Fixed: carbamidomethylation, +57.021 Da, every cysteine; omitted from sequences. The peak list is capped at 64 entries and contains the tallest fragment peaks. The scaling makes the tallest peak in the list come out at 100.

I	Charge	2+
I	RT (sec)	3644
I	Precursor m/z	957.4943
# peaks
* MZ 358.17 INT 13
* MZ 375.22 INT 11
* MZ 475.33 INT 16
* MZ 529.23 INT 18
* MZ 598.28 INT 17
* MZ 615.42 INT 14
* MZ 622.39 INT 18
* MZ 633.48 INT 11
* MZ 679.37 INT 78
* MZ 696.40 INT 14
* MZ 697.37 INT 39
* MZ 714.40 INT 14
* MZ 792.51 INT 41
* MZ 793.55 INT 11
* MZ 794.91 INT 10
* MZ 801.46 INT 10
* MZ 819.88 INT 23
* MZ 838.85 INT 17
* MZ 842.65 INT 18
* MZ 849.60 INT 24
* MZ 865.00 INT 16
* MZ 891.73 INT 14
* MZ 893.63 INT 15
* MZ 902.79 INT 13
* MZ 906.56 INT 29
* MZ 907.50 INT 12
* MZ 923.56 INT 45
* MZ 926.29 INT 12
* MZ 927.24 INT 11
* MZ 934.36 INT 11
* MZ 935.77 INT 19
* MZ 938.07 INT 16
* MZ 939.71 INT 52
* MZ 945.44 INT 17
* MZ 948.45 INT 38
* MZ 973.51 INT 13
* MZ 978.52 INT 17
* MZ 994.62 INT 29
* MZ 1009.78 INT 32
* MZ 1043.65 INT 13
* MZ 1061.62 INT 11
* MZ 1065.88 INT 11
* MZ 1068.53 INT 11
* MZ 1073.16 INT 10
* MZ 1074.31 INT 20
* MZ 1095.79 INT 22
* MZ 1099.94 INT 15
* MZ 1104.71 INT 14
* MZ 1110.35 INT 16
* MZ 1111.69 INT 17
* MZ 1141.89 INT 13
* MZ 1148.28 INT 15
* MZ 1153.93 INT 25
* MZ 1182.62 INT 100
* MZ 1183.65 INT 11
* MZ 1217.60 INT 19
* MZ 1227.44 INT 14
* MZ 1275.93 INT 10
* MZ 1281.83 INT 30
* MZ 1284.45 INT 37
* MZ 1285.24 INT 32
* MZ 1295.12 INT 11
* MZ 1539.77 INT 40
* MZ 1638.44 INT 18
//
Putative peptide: QFVGGGSVSTAMLGFSQLK (very high)
Monoisotopic mass: 1912.9717 Da; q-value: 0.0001; Source protein: Archaic translocase outer mitochondrial membrane 40 (Tb09.211.1240, Q38E31); Protein's organism: Trypanosoma brucei; Neutral mass: 1912.974 Da
Assigned peaks:
475.33	y4
622.39	y5
679.37	y6
792.51	y7
923.56	y8
994.62	y9
1095.79	y10
1182.62	y11
1281.83	y12
1539.77	y16
893.63	y18²⁺
375.22	b3
633.48	b7
906.56	y8-NH3
358.17	b3-NH3
529.23	b6-NH3
615.42	b7-H2O
714.40	b8-H2O
801.46	b9-H2O
973.51	b11-H2O
1217.60	b13-H2O
948.45	p-H2O²⁺
793.55	y7 13C
907.50	y8-NH3 13C
1183.65	y11 13C

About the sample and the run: The sample originates from Trypanosoma brucei brucei TREU927. Affinity-purified small subunit assembly intermediate of the Trypanosoma brucei mitochondrial ribosome was analysed by LC-MS/MS to inventory mitoribosomal proteins and maturation factors. The inventory supported a cryo-EM structure. No comparison groups are designed. Sample details: strain: TREU927; material: affinity-purified mitoribosomal small subunit assembly intermediate. The protein sample was treated with trypsin for digestion. MS/MS acquired on LTQ Orbitrap Elite. Expect fragment mass errors of up to 0.5 m/z.